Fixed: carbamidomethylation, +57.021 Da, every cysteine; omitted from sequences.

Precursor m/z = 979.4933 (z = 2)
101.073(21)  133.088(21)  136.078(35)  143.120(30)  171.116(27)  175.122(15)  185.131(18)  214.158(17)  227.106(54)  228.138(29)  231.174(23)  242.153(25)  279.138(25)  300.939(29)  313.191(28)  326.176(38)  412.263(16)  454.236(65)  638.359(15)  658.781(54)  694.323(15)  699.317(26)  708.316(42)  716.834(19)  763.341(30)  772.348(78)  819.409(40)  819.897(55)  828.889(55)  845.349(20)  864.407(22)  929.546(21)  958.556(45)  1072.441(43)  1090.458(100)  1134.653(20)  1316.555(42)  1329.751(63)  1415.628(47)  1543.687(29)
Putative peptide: AYATHEGDTGSPEVQIAVL (90%)
Modified residues: none | Formula: C85H132N22O31 | Calculated monoisotopic mass: 1956.9429 Da | Precursor mass error: +14.9 ppm | Backbone bonds with an ion: 7 of 18 | Source protein: Small ribosomal subunit protein uS15 (rpsO, A0A1D2JQP6) | Residues: 14-32 | Protein's organism: Brochothrix thermosphacta | Precursor neutral mass: 1956.972 Da | Cleavage: one end was not made by the enzyme | Order taken from the database: A1-D8, T9-S11, P12-E13, V18-L19
Ion assignments:
| m/z | ion |
|---|---|
| 1090.458 | b11 |
| 772.348 | b15++ |
| 454.236 | int(PEVQ) |
| 828.889 | b16++ |
| 658.781 | b13++ |
| 227.106 | int(PE) |
| 1415.628 | b14 |
| 1072.441 | b11-H2O |
| 1316.555 | b13 |
| 708.316 | b14++ |
| 326.176 | int(PEV) |
| 136.078 | Y immonium |
| 763.341 | b15-H2O++ |
| 143.120 | int(AV-CO) |
| 1543.687 | b15 |
| 228.138 | int(VQ) |
| 313.191 | int(QIA) |
| 171.116 | int(AV) |
| 699.317 | b14-H2O++ |
| 242.153 | int(QI) |
| 231.174 | y2 |
| 864.407 | b17++ |
| 101.073 | Q immonium |
| 845.349 | b8 |
| 185.131 | int(IA) |
| 214.158 | int(QI-CO) |
| 412.263 | int(VQIA) |
| 638.359 | int(PEVQIA) |

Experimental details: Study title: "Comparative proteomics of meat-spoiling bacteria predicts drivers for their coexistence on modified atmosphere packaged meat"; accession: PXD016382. The sample was digested using trypsin. Spectra from Q Exactive HF-X, fragmentation method HCD.